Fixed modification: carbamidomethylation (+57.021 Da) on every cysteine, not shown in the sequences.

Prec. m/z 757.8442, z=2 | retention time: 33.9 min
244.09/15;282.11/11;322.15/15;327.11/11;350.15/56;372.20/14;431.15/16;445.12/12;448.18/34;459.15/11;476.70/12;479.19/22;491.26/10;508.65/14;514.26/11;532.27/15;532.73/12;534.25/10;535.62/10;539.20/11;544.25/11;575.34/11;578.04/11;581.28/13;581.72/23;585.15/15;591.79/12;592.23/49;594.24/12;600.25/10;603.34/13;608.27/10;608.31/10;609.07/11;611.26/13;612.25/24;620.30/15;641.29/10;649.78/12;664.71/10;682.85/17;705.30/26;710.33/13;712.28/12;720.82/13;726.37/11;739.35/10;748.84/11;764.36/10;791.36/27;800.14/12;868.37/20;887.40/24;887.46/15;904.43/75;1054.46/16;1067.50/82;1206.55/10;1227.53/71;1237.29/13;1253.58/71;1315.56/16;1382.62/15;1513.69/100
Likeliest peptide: AKPSDEYIYWEN
Estimated confidence: 99%
Mods: none
Explained intensity: 39%
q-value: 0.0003
Protein: Arylsulfatase family protein (CCNA_01230, A0A0H3C7G1)
Species: Caulobacter vibrioides
Observed mass: 1513.674 Da
Peak identities:
- b9, 1067.50
- b8, 904.43
- b10, 1253.58
- PSDEY internal, 592.23
- y3, 448.18
- b7, 791.36
- PSDEYI internal, 705.30
- y6, 887.40
- YWE internal, 479.19
- y10, 1315.56
- y3-NH3, 431.15
- y2-H2O, 244.09
- b11, 1382.62
- y4, 611.26
- precursor-H2O^2, 748.84
- b9^2, 534.25

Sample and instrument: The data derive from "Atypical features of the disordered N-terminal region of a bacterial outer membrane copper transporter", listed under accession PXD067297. This sample is of Caulobacter vibrioides NA1000 origin. Recorded for this sample: strain: NA1000; medium: PYE. Digest: trypsin. Acquisition was done on timsTOF Pro.